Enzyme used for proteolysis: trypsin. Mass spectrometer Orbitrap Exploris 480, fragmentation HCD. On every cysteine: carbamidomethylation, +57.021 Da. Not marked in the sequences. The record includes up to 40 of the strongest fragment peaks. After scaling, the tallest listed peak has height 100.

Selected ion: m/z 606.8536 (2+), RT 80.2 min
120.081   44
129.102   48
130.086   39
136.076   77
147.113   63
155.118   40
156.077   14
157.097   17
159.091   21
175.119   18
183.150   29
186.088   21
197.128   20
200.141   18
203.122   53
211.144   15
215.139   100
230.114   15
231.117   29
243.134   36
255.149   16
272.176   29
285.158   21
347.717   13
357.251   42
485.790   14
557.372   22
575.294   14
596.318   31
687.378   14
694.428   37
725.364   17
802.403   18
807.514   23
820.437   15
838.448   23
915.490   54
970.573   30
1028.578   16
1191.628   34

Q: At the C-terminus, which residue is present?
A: Lysine, written K.

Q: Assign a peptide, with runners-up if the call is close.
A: EIYLHSLPIK
Confidence: high

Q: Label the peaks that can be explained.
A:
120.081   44 [unassigned]
129.102   48 [y1-18]
130.086   39 [y1-17]
136.076   77 [imm Y]
147.113   63 [y1]
155.118   40 [unassigned]
156.077   14 [unassigned]
157.097   17 [unassigned]
159.091   21 [unassigned]
175.119   18 [unassigned]
183.150   29 [int(LP-28)]
186.088   21 [unassigned]
197.128   20 [unassigned]
200.141   18 [unassigned]
203.122   53 [unassigned]
211.144   15 [int(LP)]
215.139   100 [a2]
230.114   15 [unassigned]
231.117   29 [unassigned]
243.134   36 [b2]
255.149   16 [unassigned]
272.176   29 [unassigned]
285.158   21 [unassigned]
347.717   13 [y6(2+)]
357.251   42 [y3]
485.790   14 [y8(2+)]
557.372   22 [y5]
575.294   14 [unassigned]
596.318   31 [unassigned]
687.378   14 [unassigned]
694.428   37 [y6]
725.364   17 [b6-18]
802.403   18 [unassigned]
807.514   23 [y7]
820.437   15 [unassigned]
838.448   23 [b7-18]
915.490   54 [unassigned]
970.573   30 [y8]
1028.578   16 [unassigned]
1191.628   34 [unassigned]